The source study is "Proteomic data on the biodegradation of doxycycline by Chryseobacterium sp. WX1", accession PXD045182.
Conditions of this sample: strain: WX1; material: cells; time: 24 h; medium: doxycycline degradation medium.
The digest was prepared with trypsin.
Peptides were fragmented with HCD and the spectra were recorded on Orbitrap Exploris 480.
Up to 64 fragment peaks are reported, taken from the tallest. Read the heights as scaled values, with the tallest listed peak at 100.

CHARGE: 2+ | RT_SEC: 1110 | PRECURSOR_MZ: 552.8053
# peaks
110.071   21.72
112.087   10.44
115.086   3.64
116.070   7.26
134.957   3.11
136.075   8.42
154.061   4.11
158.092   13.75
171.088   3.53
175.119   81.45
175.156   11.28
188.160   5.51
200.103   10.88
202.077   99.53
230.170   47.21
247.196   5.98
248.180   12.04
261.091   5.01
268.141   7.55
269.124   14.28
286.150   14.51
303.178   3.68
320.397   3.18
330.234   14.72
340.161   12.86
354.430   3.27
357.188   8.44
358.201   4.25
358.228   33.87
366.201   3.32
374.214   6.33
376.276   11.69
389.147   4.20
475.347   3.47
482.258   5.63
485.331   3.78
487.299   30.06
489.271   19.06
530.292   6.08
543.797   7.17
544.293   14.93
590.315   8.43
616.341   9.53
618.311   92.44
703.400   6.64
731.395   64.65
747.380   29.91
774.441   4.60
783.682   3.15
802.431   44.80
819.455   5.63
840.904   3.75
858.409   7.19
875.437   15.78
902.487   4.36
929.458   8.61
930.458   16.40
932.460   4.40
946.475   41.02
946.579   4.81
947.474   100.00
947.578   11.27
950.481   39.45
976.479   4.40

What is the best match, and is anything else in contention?
[TMT6plex]-QMEIAQR (high, 99%)

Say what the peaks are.
618.311 b3, 175.119 y1, 731.395 b4, 230.170 whole tag, 802.431 b5, 358.228 b1, 487.299 y4, 747.380 y6, 489.271 b2, 544.293 precursor-NH3++, 330.234 a1, 286.150 y2-NH3, 158.092 y1-NH3, 200.103 int. AQ, 112.087 imm(R-NH3), 616.341 y5, 357.188 y3-NH3, 590.315 a3, 543.797 precursor-H2O++, 703.400 a4, 374.214 y3, 261.091 int. ME, 774.441 a5, 303.178 y2

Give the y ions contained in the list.
y1, y2, y3, y4, y5 and y6.